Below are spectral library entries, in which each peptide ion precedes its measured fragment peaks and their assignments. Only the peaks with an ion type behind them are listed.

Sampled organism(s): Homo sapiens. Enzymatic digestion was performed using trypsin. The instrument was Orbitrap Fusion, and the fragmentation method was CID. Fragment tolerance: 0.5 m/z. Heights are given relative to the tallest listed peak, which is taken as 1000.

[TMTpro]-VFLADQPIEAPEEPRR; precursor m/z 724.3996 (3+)
m/z 427.8 (I 404) <y7^2>
m/z 557.3 (I 93) <y4>
m/z 597.4 (I 257) <y10^2>
m/z 661.6 (I 728) <y11^2>
m/z 783.4 (I 144) <y6>
m/z 850.5 (I 1000) <b5>
m/z 851.5 (I 271) <b5 M+1>
m/z 978.6 (I 191) <b6>
m/z 999.4 (I 208) <b15^2>
m/z 1317.8 (I 129) <b9>
Match probability: 99%

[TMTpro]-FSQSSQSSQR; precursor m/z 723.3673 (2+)
m/z 424.3 (I 143) <a1>
m/z 452.3 (I 611) <b1>
m/z 453.3 (I 125) <b1 M+1>
m/z 667.5 (I 282) <b3>
m/z 674.4 (I 133) <y6-H2O>
m/z 714.3 (I 1000) <precursor-H2O^2>
m/z 754.5 (I 350) <b4>
m/z 755.4 (I 143) <b4 M+1>
m/z 761.3 (I 137) <y7-H2O>
m/z 779.4 (I 212) <y7>
m/z 951.4 (I 121) <b6-H2O>
m/z 969.4 (I 250) <b6>
m/z 970.5 (I 151) <b6 M+1>
m/z 994.5 (I 756) <y9>
m/z 995.5 (I 392) <y9 M+1>
m/z 1056.5 (I 274) <b7>
m/z 1143.6 (I 182) <b8>
m/z 1271.6 (I 366) <b9>
m/z 1272.6 (I 291) <b9 M+1>
Match probability: 99%

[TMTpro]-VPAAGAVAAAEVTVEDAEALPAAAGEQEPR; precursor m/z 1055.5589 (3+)
m/z 404.3 (I 131) <b1>
m/z 405.3 (I 21) <b1 M+1>
m/z 656.6 (I 84) <b12^2>
m/z 715.4 (I 120) <y6>
m/z 716.4 (I 54) <y6 M+1>
m/z 771.6 (I 29) <b6>
m/z 786.5 (I 90) <y7>
m/z 787.4 (I 28) <y7 M+1>
m/z 821.2 (I 52) <b15^2>
m/z 857.5 (I 52) <y8>
m/z 858.5 (I 20) <y8 M+1>
m/z 870.5 (I 62) <b7>
m/z 871.6 (I 20) <b7 M+1>
m/z 914.2 (I 175) <b17^2>
m/z 941.6 (I 43) <b8>
m/z 942.6 (I 20) <b8 M+1>
m/z 969.7 (I 21) <b18-H2O^2>
m/z 978.8 (I 120) <b18^2>
m/z 1012.6 (I 70) <b9>
m/z 1014.3 (I 395) <b19^2>
m/z 1025.6 (I 1000) <y10>
m/z 1026.5 (I 464) <y10 M+1>
m/z 1070.9 (I 260) <b20^2>
m/z 1083.7 (I 76) <b10>
m/z 1084.6 (I 27) <b10 M+1>
m/z 1138.6 (I 183) <y11>
m/z 1139.6 (I 105) <y11 M+1>
m/z 1209.7 (I 70) <y12>
m/z 1210.7 (I 42) <y12 M+1>
m/z 1212.7 (I 55) <b11>
m/z 1213.8 (I 25) <b11 M+1>
m/z 1225.9 (I 57) <b24^2>
m/z 1311.8 (I 136) <b12>
m/z 1312.8 (I 66) <b12 M+1>
m/z 1338.7 (I 30) <y13>
m/z 1339.8 (I 18) <y13 M+1>
m/z 1412.8 (I 38) <b13>
m/z 1413.8 (I 16) <b13 M+1>
m/z 1447.5 (I 25) <b28^2>
m/z 1493.9 (I 27) <b14-H2O>
m/z 1511.9 (I 23) <b14>
m/z 1512.9 (I 23) <b14 M+1>
m/z 1524.8 (I 15) <y15>
m/z 1640.9 (I 13) <b15>
Match probability: 99%

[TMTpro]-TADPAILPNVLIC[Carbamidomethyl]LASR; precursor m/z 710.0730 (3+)
m/z 262.1 (I 225) <y2>
m/z 333.1 (I 89) <y3>
m/z 380.8 (I 97) <b5^2>
m/z 437.3 (I 483) <b6^2>
m/z 446.2 (I 59) <y4>
m/z 493.9 (I 278) <b7^2>
m/z 572.0 (I 960) <y10^2>
m/z 592.2 (I 105) <b3>
m/z 606.3 (I 257) <y5>
m/z 628.5 (I 537) <y11^2>
m/z 649.1 (I 720) <b10^2>
m/z 685.0 (I 106) <y12^2>
m/z 696.5 (I 82) <b11-H2O^2>
m/z 701.4 (I 227) <y6-H2O>
m/z 719.3 (I 150) <y6>
m/z 720.3 (I 54) <y6 M+1>
m/z 760.5 (I 322) <b5>
m/z 761.8 (I 355) <b12^2>
m/z 832.6 (I 147) <y7>
m/z 833.5 (I 67) <y7 M+1>
m/z 842.2 (I 112) <b13^2>
m/z 873.6 (I 437) <b6>
m/z 874.5 (I 122) <b6 M+1>
m/z 898.6 (I 168) <b14^2>
m/z 934.2 (I 1000) <b15^2>
m/z 977.4 (I 117) <b16^2>
m/z 986.7 (I 520) <b7>
m/z 987.6 (I 190) <b7 M+1>
m/z 1142.6 (I 572) <y10>
m/z 1143.6 (I 237) <y10 M+1>
m/z 1255.7 (I 119) <y11>
Match probability: 99%

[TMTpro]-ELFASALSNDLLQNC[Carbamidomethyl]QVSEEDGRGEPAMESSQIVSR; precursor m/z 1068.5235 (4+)
m/z 434.2 (I 83) <b1>
m/z 519.0 (I 174) <y9^2 or b7^2>
m/z 547.4 (I 138) <b2>
m/z 603.0 (I 360) <y11^2>
m/z 694.5 (I 202) <b3>
m/z 765.4 (I 256) <b4>
m/z 776.4 (I 197) <y7>
m/z 852.6 (I 113) <b5>
m/z 860.2 (I 322) <y16^2>
m/z 905.5 (I 307) <y8>
m/z 906.5 (I 136) <y8 M+1>
m/z 923.6 (I 315) <b6>
m/z 924.6 (I 463) <y17^2>
m/z 1032.5 (I 537) <y19^2>
m/z 1036.6 (I 508) <b7 or y9>
m/z 1082.4 (I 170) <y20^2>
m/z 1123.6 (I 136) <b8>
m/z 1146.4 (I 235) <y21^2>
m/z 1204.6 (I 713) <y11>
m/z 1205.6 (I 468) <y11 M+1>
m/z 1226.4 (I 424) <y22^2>
m/z 1283.5 (I 1000) <y23^2>
m/z 1347.4 (I 716) <y24^2>
m/z 1352.7 (I 149) <b10>
m/z 1353.7 (I 112) <b10 M+1>
m/z 1390.7 (I 89) <y13>
m/z 1404.0 (I 553) <y25^2>
m/z 1460.5 (I 138) <y26^2>
m/z 1465.8 (I 148) <b11>
m/z 1466.8 (I 125) <b11 M+1>
m/z 1534.6 (I 792) <b25^2>
m/z 1575.1 (I 107) <y28^2>
m/z 1578.9 (I 103) <b12>
m/z 1580.0 (I 124) <b12 M+1>
m/z 1618.5 (I 208) <b27^2 or y29^2>
Match probability: 99%